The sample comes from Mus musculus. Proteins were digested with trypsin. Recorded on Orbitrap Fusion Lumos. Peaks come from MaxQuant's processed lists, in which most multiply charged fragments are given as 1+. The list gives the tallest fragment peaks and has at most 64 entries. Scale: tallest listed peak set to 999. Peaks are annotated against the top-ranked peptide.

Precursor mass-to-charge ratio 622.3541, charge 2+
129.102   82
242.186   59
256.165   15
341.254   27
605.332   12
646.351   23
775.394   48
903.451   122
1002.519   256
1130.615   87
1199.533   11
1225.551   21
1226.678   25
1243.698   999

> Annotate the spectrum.
y5+ = 646.35 | y6+ = 775.39 | y7+ = 903.45 | y8+ = 1002.52 | y9+ = 1130.62 | b2+ = 242.19 | b3+ = 341.25 | prec+ = 1243.70

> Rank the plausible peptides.
#1 LKVQEQELTR, almost certain

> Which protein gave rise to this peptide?
Desmoplakin (Dsp, E9Q557), residues 1540 to 1549.